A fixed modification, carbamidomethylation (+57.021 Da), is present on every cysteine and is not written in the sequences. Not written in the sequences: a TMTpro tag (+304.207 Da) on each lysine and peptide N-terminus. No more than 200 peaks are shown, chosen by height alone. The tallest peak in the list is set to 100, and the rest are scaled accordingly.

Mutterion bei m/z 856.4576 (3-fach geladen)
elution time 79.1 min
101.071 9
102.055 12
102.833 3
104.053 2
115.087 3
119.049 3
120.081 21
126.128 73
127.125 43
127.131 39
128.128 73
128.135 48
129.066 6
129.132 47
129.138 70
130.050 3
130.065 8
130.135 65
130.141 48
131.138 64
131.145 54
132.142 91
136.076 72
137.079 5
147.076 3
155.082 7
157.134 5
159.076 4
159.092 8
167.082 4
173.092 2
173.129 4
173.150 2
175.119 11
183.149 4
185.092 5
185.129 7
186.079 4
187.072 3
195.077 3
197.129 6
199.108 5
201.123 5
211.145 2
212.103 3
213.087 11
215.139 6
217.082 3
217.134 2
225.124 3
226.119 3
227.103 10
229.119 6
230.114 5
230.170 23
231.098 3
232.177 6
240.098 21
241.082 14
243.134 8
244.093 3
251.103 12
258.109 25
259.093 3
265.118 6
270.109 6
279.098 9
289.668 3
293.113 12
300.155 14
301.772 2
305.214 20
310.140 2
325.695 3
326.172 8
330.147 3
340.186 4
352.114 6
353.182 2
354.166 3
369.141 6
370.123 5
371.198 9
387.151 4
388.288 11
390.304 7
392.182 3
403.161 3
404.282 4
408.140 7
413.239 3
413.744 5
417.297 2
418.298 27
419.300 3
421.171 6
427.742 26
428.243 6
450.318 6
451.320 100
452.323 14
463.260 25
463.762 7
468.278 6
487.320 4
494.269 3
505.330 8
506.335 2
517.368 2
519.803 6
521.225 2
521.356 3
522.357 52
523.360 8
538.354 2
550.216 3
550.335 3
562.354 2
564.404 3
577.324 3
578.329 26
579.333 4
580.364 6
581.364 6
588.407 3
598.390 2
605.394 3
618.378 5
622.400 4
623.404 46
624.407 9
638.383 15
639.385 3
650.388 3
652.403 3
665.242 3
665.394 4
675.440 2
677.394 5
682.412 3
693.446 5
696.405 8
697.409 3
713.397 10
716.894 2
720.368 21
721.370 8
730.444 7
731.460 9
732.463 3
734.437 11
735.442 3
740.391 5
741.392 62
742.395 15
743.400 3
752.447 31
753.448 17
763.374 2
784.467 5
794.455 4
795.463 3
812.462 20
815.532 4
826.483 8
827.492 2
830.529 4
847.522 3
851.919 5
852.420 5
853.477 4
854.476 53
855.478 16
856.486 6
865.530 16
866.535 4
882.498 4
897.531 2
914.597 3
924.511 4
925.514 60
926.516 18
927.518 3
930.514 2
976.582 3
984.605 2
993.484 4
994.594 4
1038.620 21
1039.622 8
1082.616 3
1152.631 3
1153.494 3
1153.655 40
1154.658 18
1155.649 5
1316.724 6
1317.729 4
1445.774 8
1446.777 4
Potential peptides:
* LCYIALDYEQELETAK 0.99
Calculated mass: 2566.3486 Da; Precursor mass error: +0.9 ppm; Share of listed intensity explained: 70%; Bonds covered: 10 of 15; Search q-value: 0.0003; Neutral mass: 2566.351 Da
Fragment annotation: y1 = 451.320, y2 = 522.357, y3 = 623.404, y4 = 752.447, y5 = 865.530, b1 = 418.298, b2 = 578.329, b3 = 741.392, b4 = 854.476, b5 = 925.514, y2-NH3 = 505.330, y3-H2O = 605.394, y4-H2O = 734.437, y5-H2O = 847.522, a1 = 390.304, a2 = 550.335, a3 = 713.397, a4 = 826.483, TA-H2O internal = 155.082, IA-CO internal = 157.134, TA internal = 173.092, IA internal = 185.129, LD-CO internal = 201.123, ET-H2O internal = 213.087, EL-CO internal = 215.139, EL-H2O internal = 225.124, LD internal = 229.119, EQ-CO internal = 230.114, ET internal = 231.098, EQ-H2O internal = 240.098, EL internal = 243.134, DY-CO internal = 251.103, EQ internal = 258.109, YE-CO internal = 265.118, DY internal = 279.098, YE internal = 293.113, ALD internal = 300.155, EQE-H2O internal = 369.141, EQE internal = 387.151, LDY internal = 392.182, YEQ-H2O internal = 403.161, DYE internal = 408.140, IALD internal = 413.239, YEQ internal = 421.171, LDYE internal = 521.225, YEQE internal = 550.216, immonium Q = 101.071, immonium E = 102.055, immonium Y = 136.076, whole tag = 305.214, reporter ion = 126.128, reporter ion = 127.125, reporter ion = 127.131, reporter ion = 128.128, reporter ion = 128.135, reporter ion = 129.132, reporter ion = 129.138, reporter ion = 130.135, reporter ion = 130.141, reporter ion = 131.138, reporter ion = 131.145, reporter ion = 132.142, immonium Y M+1 = 137.079, b1 M+1 = 419.300, y1 M+1 = 452.323, y2-NH3 M+1 = 506.335, y2 M+1 = 523.360, b2 M+1 = 579.333, y3 M+1 = 624.407, y4-H2O M+1 = 735.442, b3 M+1 = 742.395, b3 M+2 = 743.400, y4 M+1 = 753.448, a4 M+1 = 827.492, b4 M+1 = 855.478, b4 M+2 = 856.486, y5 M+1 = 866.535, b5 M+1 = 926.516, b5 M+2 = 927.518

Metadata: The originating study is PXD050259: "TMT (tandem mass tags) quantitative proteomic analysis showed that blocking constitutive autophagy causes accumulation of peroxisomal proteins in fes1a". Sample from Arabidopsis thaliana. Sample details: material: seedlings; medium: MS solid medium. For digestion, trypsin was used. Spectra from Q Exactive HF, fragmentation method HCD.